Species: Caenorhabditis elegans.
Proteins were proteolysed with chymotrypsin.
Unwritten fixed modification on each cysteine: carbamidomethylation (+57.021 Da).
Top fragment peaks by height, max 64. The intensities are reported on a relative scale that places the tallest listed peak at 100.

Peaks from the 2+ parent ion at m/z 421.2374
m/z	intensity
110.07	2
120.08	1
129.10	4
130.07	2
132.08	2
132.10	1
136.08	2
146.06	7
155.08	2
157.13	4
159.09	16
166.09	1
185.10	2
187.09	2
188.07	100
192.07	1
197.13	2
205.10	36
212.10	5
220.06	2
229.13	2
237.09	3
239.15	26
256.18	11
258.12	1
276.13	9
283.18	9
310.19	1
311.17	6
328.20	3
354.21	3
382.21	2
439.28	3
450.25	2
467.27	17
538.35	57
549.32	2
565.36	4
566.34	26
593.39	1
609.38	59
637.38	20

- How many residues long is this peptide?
  The peptide has 8 residues.

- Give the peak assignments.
  609.38  a7
538.35  a6
205.10  y1
239.15  b2-NH3
566.34  b6
637.38  b7
467.27  b5
159.09  imm W
256.18  b2
276.13  y2
311.17  internal-PGGV
212.10  internal-PGG
439.28  a5
187.09  y1-H2O
450.25  b5-NH3
549.32  b6-NH3
382.21  internal-PGGVA
310.19  b7-H2O 2+
258.12  y2-H2O

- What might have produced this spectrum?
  {"VRPGGVAW": "98%"}

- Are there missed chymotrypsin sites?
  Zero.

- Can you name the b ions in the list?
  b2, b5, b6 and b7.

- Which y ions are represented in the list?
  y1 and y2.